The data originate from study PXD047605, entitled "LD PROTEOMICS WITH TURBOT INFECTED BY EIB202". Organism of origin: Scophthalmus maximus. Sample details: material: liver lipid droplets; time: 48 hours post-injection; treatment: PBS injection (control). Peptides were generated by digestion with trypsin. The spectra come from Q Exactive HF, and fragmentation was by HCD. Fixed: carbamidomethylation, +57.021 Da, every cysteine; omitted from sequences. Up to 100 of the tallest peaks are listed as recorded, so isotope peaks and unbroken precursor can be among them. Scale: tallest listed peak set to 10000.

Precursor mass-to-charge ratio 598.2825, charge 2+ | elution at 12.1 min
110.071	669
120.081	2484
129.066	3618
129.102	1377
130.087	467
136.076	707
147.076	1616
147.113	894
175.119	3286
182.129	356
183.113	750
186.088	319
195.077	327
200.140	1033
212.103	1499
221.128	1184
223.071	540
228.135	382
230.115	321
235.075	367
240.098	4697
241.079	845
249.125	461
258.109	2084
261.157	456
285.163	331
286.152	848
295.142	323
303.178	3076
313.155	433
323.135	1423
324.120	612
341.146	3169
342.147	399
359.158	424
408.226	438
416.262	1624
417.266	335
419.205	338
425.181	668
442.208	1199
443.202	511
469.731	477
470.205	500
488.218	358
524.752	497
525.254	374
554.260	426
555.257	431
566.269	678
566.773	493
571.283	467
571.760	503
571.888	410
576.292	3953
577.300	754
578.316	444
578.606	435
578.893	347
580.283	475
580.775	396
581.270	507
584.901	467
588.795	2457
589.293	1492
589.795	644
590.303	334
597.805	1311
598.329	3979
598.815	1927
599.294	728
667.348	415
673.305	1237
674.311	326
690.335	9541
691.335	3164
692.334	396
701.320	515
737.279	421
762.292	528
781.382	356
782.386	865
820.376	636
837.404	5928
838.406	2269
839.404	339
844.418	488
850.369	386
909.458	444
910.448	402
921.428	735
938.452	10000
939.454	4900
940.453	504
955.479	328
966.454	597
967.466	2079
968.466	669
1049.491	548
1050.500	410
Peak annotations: 120.081 imm F, 175.119 y1, 221.128 TF-CO internal, 230.115 a2, 240.098 b2-H2O, 241.079 b2-NH3, 249.125 TF internal, 258.109 b2, 286.152 y2-NH3, 303.178 y2, 341.146 b3-H2O, 342.147 b3-H2O 13C, 359.158 b3, 416.262 y3, 417.266 y3 13C, 419.205 y6++, 469.731 y7++, 488.218 b4-H2O, 524.752 y8-H2O++, 525.254 y8-H2O++ 13C, 576.292 y4, 577.300 y4 13C, 673.305 y5-NH3, 674.311 y5-NH3 13C, 690.335 y5, 691.335 y5 13C, 692.334 y5 13C2, 762.292 b6-H2O, 820.376 y6-NH3, 837.404 y6, 838.406 y6 13C, 839.404 y6 13C2, 921.428 y7-NH3, 938.452 y7, 939.454 y7 13C, 940.453 y7 13C2, 1049.491 y8-NH3, 1050.500 y8-NH3 13C
Sequence: EQTFNCIQR, probability 99%
PTMs: only the fixed ones
Theoretical neutral mass: 1194.5452 Da
Mass error: +4.4 ppm
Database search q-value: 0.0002
Neutral mass: 1194.550 Da
Residues the ladder does not order: E1-Q2